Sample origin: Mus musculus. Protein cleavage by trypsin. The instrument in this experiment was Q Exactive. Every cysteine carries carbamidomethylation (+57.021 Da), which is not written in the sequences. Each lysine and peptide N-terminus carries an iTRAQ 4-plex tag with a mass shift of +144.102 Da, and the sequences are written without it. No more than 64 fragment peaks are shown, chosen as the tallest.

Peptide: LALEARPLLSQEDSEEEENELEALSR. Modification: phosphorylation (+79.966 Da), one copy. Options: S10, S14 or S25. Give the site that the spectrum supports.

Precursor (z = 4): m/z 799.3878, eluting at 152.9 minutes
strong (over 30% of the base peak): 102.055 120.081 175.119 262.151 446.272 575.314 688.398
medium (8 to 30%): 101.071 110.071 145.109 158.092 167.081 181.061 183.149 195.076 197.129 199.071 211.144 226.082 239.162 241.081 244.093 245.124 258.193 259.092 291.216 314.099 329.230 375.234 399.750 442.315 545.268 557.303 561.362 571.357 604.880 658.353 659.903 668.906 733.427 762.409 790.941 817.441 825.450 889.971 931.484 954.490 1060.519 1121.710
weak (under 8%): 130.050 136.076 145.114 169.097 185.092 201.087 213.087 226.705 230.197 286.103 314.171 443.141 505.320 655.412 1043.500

Modification site S14, peptide LALEARPLLSQEDS(ph)EEEENELEALSR. Compatible with b10²⁺ at 604.880, b12²⁺ at 733.427 and b13²⁺ at 790.941: S14. Not compatible: S10. Localization to S14 is in line with y4 at 446.272, y5 at 575.314 and y6 at 688.398; localization to S25 is not.

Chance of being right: 99%
What each peak is:
imm(Q)	101.07
imm(E)	102.06
tag ion	145.11
y1-NH3	158.09
y1	175.12
PL-CO internal	183.15
EA internal	201.09
PL internal	211.14
EN-H2O internal	226.08
a1	230.20
EE-H2O internal	241.08
EN internal	244.09
y2-NH3	245.12
b1	258.19
EE internal	259.09
y2	262.15
ALE internal	314.17
b2	329.23
y3	375.23
b6²⁺	399.75
b3	442.32
y4	446.27
y5-H2O	557.30
b9²⁺	561.36
b4	571.36
y5	575.31
b10²⁺	604.88
b11-H2O²⁺	659.90
b11²⁺	668.91
y6	688.40
b12²⁺	733.43
b13²⁺	790.94
y7	817.44
b14-H3PO4²⁺	825.45
b15-H3PO4²⁺	889.97
y8	931.48
b16-H3PO4²⁺	954.49
y9-NH3	1043.50
y9	1060.52
b9	1121.71